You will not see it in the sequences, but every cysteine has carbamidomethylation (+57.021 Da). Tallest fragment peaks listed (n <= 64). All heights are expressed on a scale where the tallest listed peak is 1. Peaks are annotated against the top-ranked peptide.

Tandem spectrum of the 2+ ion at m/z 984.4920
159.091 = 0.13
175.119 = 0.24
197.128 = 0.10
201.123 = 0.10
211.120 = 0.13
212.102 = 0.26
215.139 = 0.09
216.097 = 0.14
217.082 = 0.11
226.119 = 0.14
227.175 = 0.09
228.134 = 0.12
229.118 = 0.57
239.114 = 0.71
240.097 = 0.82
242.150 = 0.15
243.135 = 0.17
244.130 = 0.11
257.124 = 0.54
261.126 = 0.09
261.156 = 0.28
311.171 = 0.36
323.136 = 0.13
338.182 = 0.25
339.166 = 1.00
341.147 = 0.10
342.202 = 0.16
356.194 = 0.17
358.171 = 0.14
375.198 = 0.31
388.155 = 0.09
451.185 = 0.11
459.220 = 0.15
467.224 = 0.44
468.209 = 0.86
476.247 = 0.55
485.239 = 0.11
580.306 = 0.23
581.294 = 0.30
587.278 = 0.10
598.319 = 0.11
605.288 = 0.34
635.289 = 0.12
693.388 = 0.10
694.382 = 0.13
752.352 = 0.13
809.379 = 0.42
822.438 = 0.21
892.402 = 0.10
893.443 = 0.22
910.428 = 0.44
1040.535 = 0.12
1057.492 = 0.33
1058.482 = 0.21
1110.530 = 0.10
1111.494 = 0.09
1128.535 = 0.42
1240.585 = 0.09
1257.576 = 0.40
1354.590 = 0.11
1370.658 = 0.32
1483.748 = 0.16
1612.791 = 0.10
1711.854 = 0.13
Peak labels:
339.166: b(3)-17
468.209: b(4)-17
240.097: b(2)-17
239.114: b(2)-18
229.118: internal VE
476.247: y(4)
257.124: b(2)
467.224: b(4)-18
910.428: y(8)
1128.535: y(10)
809.379: y(7)
1257.576: y(11)
605.288: y(5)
1057.492: y(9)
1370.658: y(12)
375.198: y(3)
581.294: b(5)-17
261.156: y(2)
338.182: b(3)-18
580.306: b(5)-18
822.438: b(7)-18
243.135: internal EL
356.194: b(3)
1483.748: y(13)
342.202: internal VEL
459.220: y(4)-17
358.171: y(3)-17
216.097: internal TN
1711.854: y(15)
694.382: b(6)-17
752.352: y(6)
228.134: internal QV
1040.535: b(9)-18
244.130: y(2)-17
598.319: b(5)
485.239: b(4)
201.123: internal VE-28
693.388: b(6)-18
587.278: y(5)-18
1110.530: y(10)-18
1612.791: y(14)
215.139: internal EL-28
227.175: internal LL
Candidate peptides: {"QQVELLEAFTGFETNNK": "firm, 99%"}
PTMs: none | Monoisotopic mass: 1966.9636 Da | Error: +3.0 ppm | Intensity explained: 80% | Cleavages seen: 14 of 16 | Precursor neutral mass: 1966.969 Da

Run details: Conditions of this sample: organism: Dichocoenia stokesii; material: coral nubbin (tissue with skeleton). Proteins were digested with trypsin. The mass spectrometer used for acquisition was Orbitrap Fusion Lumos.